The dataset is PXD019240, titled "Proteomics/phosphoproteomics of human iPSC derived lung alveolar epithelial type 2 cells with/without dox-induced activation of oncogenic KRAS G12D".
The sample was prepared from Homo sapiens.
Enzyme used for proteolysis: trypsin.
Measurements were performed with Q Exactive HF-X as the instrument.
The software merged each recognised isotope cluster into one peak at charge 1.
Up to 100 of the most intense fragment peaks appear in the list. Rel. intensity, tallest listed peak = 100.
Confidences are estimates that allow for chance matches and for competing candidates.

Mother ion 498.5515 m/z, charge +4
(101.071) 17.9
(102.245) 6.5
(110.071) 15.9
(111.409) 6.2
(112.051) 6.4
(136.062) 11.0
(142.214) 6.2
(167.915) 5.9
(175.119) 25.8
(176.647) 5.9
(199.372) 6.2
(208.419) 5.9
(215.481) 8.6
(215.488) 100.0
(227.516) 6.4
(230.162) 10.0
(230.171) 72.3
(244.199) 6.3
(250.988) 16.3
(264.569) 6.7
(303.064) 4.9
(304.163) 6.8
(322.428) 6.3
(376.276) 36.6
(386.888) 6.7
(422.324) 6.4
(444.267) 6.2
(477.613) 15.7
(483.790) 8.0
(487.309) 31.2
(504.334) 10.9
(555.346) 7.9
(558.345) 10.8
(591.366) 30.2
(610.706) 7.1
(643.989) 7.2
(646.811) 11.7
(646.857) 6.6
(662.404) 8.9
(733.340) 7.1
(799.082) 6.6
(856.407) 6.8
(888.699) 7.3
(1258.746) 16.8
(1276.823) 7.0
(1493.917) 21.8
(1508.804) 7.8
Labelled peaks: 376.276: y1 +K(+229.16) | 504.334: y2 +Q | 591.366: y3 +S | 662.404: y4 +A | 487.309: b2 +K(+229.16)E | 558.345: b3 +A | 1258.746: b7 | 101.071: Imm-Q | 230.171: cleaved tag
Possible identities:
1) K(+229.16)EAQK(+229.16)SQAASQK(+229.16) 0.80
2) (+229.16)-KEAQK(+229.16)SQAASQK(+229.16) 0.20
Too few site-determining ions to place the modification firmly.
From protein: SURP and G-patch domain-containing protein 1 (SUGP1, Q8IWZ8)
Location: 243-254
Species: Homo sapiens